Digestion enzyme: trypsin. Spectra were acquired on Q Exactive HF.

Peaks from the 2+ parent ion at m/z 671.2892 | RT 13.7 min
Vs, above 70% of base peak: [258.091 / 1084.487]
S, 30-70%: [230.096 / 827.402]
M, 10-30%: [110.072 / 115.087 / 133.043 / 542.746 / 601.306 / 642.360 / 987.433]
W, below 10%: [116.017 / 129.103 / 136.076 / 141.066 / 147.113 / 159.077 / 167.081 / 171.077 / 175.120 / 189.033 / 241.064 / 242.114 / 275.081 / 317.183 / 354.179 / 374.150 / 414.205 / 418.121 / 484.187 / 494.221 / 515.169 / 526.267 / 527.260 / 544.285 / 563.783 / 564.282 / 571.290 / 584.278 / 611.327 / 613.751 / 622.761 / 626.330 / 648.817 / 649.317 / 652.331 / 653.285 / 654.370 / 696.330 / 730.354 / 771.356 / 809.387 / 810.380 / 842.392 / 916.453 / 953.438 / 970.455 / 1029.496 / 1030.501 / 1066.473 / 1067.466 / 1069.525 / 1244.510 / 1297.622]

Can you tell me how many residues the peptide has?
12 residues.

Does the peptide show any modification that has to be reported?
Yes, it carries carbamidomethylation on C2 and carbamidomethylation on C4.

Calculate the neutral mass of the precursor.
Result 1340.564 Da; calc: (m/z − 1.00728) × 2.

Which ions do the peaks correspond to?
133.043: C(cam) immonium, 175.120: y1, 230.096: a2, 242.114: int PGS, 258.091: b2, 414.205: y8++, 418.121: int C[Carbamidomethyl]PC[Carbamidomethyl], 484.187: int PC[Carbamidomethyl]PE, 494.221: y9++, 527.260: y5-NH3, 542.746: y10++, 544.285: y5, 584.278: y6-NH3, 601.306: y6, 613.751: y11-H2O++, 622.761: y11++, 730.354: y7, 809.387: y8-H2O, 810.380: y8-NH3, 827.402: y8, 987.433: y9, 1066.473: y10-H2O, 1067.466: y10-NH3, 1084.487: y10, 1244.510: y11

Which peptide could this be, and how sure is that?
1. PC[Carbamidomethyl]PC[Carbamidomethyl]PEGPGSQR	0.99

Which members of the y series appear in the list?
y1, y5, y6, y7, y8, y9, y10 and y11.